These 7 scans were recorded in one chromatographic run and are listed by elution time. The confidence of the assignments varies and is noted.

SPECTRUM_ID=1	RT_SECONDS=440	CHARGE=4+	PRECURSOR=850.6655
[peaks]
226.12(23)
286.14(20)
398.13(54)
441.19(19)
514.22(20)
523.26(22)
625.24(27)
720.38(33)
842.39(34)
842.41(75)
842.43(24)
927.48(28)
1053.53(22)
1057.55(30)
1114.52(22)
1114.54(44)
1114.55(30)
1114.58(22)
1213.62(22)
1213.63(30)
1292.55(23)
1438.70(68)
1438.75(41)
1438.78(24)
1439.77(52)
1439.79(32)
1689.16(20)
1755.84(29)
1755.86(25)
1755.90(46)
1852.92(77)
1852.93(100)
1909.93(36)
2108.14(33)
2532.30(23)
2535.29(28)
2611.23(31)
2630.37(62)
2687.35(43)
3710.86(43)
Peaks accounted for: none
Candidate: unknown

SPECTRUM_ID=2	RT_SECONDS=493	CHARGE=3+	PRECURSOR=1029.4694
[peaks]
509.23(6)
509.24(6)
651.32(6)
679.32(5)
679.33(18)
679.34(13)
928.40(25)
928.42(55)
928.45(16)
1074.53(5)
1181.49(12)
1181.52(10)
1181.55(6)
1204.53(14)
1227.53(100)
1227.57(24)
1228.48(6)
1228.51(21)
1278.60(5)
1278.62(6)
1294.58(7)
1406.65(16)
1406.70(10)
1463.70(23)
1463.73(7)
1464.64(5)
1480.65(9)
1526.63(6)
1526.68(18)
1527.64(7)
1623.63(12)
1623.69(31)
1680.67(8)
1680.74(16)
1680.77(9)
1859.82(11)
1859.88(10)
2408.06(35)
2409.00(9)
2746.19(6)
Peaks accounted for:
679.34 → b8
928.42 → y10
928.45 → b11-H2O
1074.53 → b12
1204.53 → y25²⁺
1227.53 → y13
1278.62 → b14
1406.65 → b15
1463.70 → b16
1526.63 → y16
1527.64 → y16 iso1
1623.69 → y17
1680.74 → y18
1859.88 → b20
2408.06 → y25
2746.19 → y29
Candidate: GLP(+15.99)GP(+15.99)PGAP(+15.99)GPQGFQGPP(+15.99)GEP(+15.99)GEP(+15.99)GGSGPMGPR
P(correct): 0.25
Alternatives: GLP(+15.99)GPP(+15.99)GAP(+15.99)GPQGFQGPP(+15.99)GEP(+15.99)GEPGGSGPM(+15.99)GPR, 0.10
These differ only in where the modification sits.

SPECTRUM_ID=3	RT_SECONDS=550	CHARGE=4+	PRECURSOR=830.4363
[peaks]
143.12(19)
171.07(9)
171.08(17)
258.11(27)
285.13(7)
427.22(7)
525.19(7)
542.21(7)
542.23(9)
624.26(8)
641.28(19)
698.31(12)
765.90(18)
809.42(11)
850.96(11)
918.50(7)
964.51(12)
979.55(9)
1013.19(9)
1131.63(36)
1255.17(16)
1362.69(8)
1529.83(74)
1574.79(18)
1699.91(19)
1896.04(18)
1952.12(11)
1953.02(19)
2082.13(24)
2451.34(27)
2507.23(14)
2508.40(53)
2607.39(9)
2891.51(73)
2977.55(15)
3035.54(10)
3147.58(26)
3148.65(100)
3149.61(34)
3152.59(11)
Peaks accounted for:
143.12 → a2
171.08 → int(P(+15.99)G)
258.11 → int(P(+15.99)GS)
918.50 → y10
964.51 → y31³⁺
1131.63 → y12
1529.83 → y16
1574.79 → y34²⁺
1699.91 → y18
1896.04 → y20
2082.13 → y22
2451.34 → y26
2607.39 → y28
2891.51 → y31
3035.54 → y33
3148.65 → y34
Candidate: GLP(+15.99)GSP(+15.99)GNVGPSGKEGPVGLP(+15.99)GIDGRPGPIGPAGPR
P(correct): 0.30
Alternatives: none

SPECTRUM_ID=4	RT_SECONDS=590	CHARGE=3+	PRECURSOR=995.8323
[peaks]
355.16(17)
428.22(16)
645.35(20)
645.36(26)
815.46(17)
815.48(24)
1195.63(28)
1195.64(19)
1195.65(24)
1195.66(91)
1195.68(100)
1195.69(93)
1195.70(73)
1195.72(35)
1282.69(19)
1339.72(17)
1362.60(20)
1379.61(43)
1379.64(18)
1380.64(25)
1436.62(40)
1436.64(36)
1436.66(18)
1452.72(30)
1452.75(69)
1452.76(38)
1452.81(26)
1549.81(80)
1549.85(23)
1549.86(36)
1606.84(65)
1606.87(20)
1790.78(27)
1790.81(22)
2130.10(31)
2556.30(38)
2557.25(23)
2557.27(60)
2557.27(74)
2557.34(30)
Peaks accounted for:
355.16 → int(PP(+15.99)GS)
645.36 → y7
815.48 → y9
1195.68 → y13
1339.72 → y15
1362.60 → b15-NH3
1379.61 → b15
1436.64 → b16
1452.76 → y16
1549.85 → y17
1606.87 → y18
1790.78 → b20
2130.10 → y24
2557.27 → y28
Candidate: GDAGQP(+15.99)GEKGPP(+15.99)GAQGPP(+15.99)GSP(+15.99)GPLGIAGLTGAR
P(correct): 0.30
Alternatives: none

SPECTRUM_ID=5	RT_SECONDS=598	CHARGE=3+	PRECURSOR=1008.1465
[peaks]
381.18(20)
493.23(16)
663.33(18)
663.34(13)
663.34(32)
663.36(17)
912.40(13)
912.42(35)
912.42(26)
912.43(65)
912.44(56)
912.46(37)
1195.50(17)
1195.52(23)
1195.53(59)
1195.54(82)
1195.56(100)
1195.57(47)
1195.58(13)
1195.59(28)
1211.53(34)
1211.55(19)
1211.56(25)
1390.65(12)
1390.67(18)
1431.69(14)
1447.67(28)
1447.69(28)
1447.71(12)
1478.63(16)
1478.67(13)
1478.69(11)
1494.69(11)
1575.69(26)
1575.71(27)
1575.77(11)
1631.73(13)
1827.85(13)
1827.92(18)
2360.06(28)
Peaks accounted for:
663.34 → b8
912.43 → y10
912.46 → b11-H2O
1195.56 → y13
1390.67 → b15
1447.69 → b16
1478.67 → y16
1575.71 → y17
1827.85 → b20
2360.06 → y25
Candidate: GLP(+15.99)GPPGAP(+15.99)GPQGFQGPPGEPGEPGGSGPMGPR
P(correct): 0.15
Alternatives: GLPGPP(+15.99)GAP(+15.99)GPQGFQGPPGEPGEPGGSGPMGPR, 0.15
These differ only in where the modification sits.

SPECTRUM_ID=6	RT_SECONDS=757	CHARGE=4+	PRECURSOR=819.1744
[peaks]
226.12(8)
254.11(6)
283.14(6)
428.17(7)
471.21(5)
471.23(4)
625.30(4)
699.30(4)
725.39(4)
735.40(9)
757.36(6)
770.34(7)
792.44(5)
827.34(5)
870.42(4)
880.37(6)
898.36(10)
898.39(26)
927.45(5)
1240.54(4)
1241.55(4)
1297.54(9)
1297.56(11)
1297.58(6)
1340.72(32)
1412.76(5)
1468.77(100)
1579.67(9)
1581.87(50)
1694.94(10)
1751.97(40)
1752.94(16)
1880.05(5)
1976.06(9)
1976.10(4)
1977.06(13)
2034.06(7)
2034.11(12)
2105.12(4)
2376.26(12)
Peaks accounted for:
226.12 → int(PQ)
283.14 → int(GPQ)
428.17 → b5
471.23 → int(P(+15.99)GSRG)
699.30 → b8
757.36 → y7-NH3
770.34 → b9
827.34 → b10
880.37 → b11-H2O
898.39 → b11
927.45 → y9-NH3
1240.54 → b15
1241.55 → b15 iso1
1297.56 → b16
1340.72 → y13
1468.77 → y15
1579.67 → b19
1581.87 → y16
1694.94 → y17
1751.97 → y18
1880.05 → y19
1977.06 → y20
2034.11 → y21
2105.12 → y22
2376.26 → y25
Candidate: GPSGEP(+15.99)GTAGAP(+15.99)GTAGPQGLLGAP(+15.99)GILGLP(+15.99)GSRGER
P(correct): 0.35
Alternatives: none

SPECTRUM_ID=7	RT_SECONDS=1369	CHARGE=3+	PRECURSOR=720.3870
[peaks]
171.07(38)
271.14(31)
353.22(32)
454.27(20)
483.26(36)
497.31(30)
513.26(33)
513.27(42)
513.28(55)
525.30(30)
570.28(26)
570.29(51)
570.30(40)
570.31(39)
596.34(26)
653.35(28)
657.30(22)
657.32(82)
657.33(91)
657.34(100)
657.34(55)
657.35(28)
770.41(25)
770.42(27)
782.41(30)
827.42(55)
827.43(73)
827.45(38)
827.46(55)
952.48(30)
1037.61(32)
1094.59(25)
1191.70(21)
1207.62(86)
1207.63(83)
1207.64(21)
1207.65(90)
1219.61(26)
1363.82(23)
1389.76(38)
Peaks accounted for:
454.27 → b5
483.26 → int(P(+15.99)GIAGA)
497.31 → a6
513.28 → y5
525.30 → b6
570.30 → y6
657.34 → y7
770.42 → y8
827.43 → y9
1094.59 → y12
1207.64 → y13
1219.61 → b14
1389.76 → b16
Candidate: GLP(+15.99)GIAGALGEP(+15.99)GPLGISGPP(+15.99)GAR
P(correct): 0.35
Alternatives: none

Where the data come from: Taxonomy: Mus musculus. Digested with trypsin. MS/MS acquired on TripleTOF 6600.